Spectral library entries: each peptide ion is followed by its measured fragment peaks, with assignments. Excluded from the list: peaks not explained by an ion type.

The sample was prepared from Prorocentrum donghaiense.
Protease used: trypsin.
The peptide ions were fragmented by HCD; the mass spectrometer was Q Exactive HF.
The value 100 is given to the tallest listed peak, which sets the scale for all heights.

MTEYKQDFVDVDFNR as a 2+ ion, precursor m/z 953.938
* 102.06 21 immonium E
* 120.08 40 immonium F
* 136.08 54 immonium Y
* 175.12 62 y1
* 205.10 27 a2
* 215.08 57 b2-H2O
* 231.10 19 int TE
* 233.09 36 b2
* 289.16 19 y2
* 292.16 60 int YK
* 344.13 94 b3-H2O
* 362.14 85 b3
* 436.23 100 y3
* 497.21 28 a4
* 525.20 19 b4
* 551.25 27 y4
* 650.32 85 y5
* 765.35 54 y6
* 781.35 23 b6
* 864.42 32 y7
* 1011.49 63 y8
* 1126.51 90 y9
* 1237.55 46 y10-NH3
* 1254.57 90 y10
* 1382.66 37 y11
Match probability: 99%

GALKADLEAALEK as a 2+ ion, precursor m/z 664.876
* 101.07 16 a2
* 102.06 8 immonium E
* 129.10 100 y1-H2O
* 130.09 17 y1-NH3
* 147.11 30 y1
* 258.14 18 y2-H2O
* 276.16 14 y2
* 300.15 42 int ADL
* 389.24 10 y3
* 888.47 11 y8
* 959.50 28 y9
* 1087.60 8 y10
Match probability: 99%

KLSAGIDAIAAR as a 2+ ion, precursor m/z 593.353
* 101.11 12 a1
* 171.11 6 int GI
* 175.12 19 y1
* 214.19 5 a2
* 216.10 5 int SAG
* 224.18 12 b2-H2O
* 225.16 5 b2-NH3
* 229.13 4 y2-NH3
* 242.19 15 b2
* 317.19 3 y3
* 400.25 3 b4
* 501.31 30 y5
* 616.34 19 y6
* 685.38 4 b7
* 786.44 31 y8
* 857.48 17 y9
* 926.50 3 y10-H2O
* 944.51 100 y10
* 1057.59 30 y11
Match probability: 99%

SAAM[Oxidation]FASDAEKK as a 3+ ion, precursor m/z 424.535
* 102.06 9 immonium E
* 104.05 10 immonium M
* 120.08 53 immonium F
* 129.10 84 y1-H2O
* 130.09 23 y1-NH3
* 131.08 100 a2
* 147.11 36 y1
* 159.08 46 b2
* 219.08 24 int AM[Oxidation]
* 230.11 14 b3
* 274.10 8 int ASD
* 275.21 25 y2
* 366.15 10 int AM[Oxidation]F
* 377.15 12 b4
* 475.29 14 y4
* 590.31 10 y5
* 677.34 30 y6
* 748.38 20 y7
* 895.45 22 y8
Match probability: 99%

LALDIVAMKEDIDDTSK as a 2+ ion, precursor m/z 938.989
* 102.06 12 immonium E
* 129.10 51 y1-H2O
* 130.09 17 y1-NH3
* 147.11 31 y1
* 157.13 27 a2
* 185.13 73 b2
* 201.12 17 int LD-CO
* 229.12 26 int LD
* 234.14 28 y2
* 300.15 33 int ALD
* 335.19 22 y3
* 342.20 19 int LDI
* 385.25 12 a4
* 413.24 100 b4
* 450.22 19 y4
* 498.33 21 a5
* 526.32 20 b5
* 565.25 17 y5
* 678.33 20 y6
* 793.36 13 y7
* 922.40 21 y8
* 1050.49 31 y9
* 1181.54 31 y10
* 1252.57 52 y11
* 1351.64 36 y12
Match probability: 90%